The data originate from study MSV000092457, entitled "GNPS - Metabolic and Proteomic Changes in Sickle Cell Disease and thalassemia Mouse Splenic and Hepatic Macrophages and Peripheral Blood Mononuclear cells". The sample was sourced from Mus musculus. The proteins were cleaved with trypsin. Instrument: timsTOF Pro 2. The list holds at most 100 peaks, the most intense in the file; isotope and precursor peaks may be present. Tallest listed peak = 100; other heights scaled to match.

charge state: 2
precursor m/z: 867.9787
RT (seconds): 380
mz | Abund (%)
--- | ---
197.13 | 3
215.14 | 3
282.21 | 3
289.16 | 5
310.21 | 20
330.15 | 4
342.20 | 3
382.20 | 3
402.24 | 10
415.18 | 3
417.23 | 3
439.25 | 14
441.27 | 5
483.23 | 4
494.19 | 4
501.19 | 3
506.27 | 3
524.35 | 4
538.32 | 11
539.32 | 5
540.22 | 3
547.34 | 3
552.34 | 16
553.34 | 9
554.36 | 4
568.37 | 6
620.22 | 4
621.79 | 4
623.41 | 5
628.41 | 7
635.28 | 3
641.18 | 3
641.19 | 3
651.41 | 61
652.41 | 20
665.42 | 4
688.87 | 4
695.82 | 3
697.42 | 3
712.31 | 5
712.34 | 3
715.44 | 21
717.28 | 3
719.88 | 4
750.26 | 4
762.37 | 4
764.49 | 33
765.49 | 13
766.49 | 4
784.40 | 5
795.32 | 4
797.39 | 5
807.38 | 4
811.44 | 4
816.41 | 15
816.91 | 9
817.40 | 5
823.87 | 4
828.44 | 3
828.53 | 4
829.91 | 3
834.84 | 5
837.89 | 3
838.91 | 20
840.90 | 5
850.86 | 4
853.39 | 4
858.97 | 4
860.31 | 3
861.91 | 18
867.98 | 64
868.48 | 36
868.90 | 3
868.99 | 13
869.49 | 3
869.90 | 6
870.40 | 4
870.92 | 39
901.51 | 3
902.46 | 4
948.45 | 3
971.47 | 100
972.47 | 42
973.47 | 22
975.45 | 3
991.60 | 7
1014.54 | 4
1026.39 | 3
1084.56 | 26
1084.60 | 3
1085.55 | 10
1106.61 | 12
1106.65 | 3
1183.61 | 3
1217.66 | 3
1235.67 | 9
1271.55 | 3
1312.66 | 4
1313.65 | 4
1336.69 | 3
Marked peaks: 402.24 is y3; 817.40 is y7; 971.47 is y9; 1084.56 is y10; 1183.61 is y11; 1312.66 is y12; 811.44 is y15++; 310.21 is b3; 552.34 is b5; 651.41 is b6; 764.49 is b7; 282.21 is a3; 524.35 is a5; 623.41 is a6; 858.97 is parent-H2O++; 867.98 is parent++; 342.20 is int. VLE; 439.25 is int. PVLE; 441.27 is int. VLEV; 538.32 is int. PVLEV; 539.32 is int. PVLEV isotope; 553.34 is b5 isotope; 652.41 is b6 isotope; 765.49 is b7 isotope; 868.48 is parent++ isotope; 868.99 is parent++ 2nd isotope; 869.49 is parent++ 3rd isotope; 972.47 is y9 isotope; 973.47 is y9 2nd isotope; 1085.55 is y10 isotope
Possible identities: {"LPVLEVLPGGGWDNLR": "99%"}
PTMs: none; Molecular formula: C80H127N21O22; Mass error: -2.1 ppm; Bonds covered: 8 of 15; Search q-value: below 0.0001; Order not shown by the fragments: P2-V3, P8-G9, G10-D13, N14-R16